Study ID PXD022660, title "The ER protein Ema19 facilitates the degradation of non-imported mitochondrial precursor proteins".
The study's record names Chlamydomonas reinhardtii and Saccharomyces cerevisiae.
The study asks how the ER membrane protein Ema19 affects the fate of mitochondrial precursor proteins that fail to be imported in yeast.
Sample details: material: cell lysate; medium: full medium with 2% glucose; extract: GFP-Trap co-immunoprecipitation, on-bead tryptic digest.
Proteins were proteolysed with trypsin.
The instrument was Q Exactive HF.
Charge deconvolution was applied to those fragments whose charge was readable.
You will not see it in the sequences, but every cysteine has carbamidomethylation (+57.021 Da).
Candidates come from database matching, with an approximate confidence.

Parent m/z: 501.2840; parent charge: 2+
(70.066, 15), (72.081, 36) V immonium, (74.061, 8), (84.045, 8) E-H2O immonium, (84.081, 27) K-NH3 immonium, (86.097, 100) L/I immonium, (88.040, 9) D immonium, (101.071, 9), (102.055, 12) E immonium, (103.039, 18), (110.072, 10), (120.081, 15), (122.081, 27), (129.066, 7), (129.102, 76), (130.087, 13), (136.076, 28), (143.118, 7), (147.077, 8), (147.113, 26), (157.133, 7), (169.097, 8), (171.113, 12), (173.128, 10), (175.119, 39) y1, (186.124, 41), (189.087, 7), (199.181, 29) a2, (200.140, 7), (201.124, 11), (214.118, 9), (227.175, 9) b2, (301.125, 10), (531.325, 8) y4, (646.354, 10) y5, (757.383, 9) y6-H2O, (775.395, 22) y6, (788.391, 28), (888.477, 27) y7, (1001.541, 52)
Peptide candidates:
#1 ILEDKVER | 99%
Precursor mass error: -1.9 ppm; Explained intensity: 42%; Cleavages seen: 5 of 7; Protein's organism: Saccharomyces cerevisiae; Precursor neutral mass: 1000.553 Da